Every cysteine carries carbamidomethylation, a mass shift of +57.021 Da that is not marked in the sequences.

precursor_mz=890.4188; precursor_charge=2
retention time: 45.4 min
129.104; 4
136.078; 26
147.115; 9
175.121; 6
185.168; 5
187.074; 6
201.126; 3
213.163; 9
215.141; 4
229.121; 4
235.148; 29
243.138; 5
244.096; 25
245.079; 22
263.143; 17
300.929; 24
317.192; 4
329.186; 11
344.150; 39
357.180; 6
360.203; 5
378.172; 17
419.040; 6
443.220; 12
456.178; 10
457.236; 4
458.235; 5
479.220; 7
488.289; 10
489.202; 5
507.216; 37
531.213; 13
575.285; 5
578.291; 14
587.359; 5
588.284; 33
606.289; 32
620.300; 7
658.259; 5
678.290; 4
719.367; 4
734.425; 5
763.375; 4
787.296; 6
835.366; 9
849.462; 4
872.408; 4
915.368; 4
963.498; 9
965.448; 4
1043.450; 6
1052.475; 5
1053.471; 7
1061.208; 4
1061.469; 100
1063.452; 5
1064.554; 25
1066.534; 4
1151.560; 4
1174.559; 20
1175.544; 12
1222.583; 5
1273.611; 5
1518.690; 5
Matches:
  YVDEVIPENDW(+15.99)EQK, 60%
Precursor neutral mass: 1778.823 Da
Annotation: 129.104 (y1-H2O+) | 136.078 (immonium Y) | 147.115 (y1+) | 185.168 (internal VI-CO) | 201.126 (internal EV-CO) | 213.163 (internal VI) | 229.121 (internal EV) | 235.148 (a2+) | 244.096 (internal EN) | 245.079 (internal DE) | 263.143 (b2+) | 344.150 (internal VDE) | 378.172 (b3+) | 443.220 (internal VDEV) | 456.178 (internal PEND) | 457.236 (internal DEVI) | 479.220 (a4+) | 489.202 (b4-H2O+) | 507.216 (b4+) | 578.291 (a5+) | 588.284 (y4-H2O+) | 606.289 (b5+) | 658.259 (internal PENDW(+15.99)) | 719.367 (b6+) | 787.296 (internal PENDW(+15.99)E) | 835.366 (y6+) | 1043.450 (y8-H2O+) | 1061.469 (y8+) | 1174.559 (y9+) | 1273.611 (y10+)

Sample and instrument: Cleavage enzyme: trypsin. Setup: Q Exactive HF-X, HCD.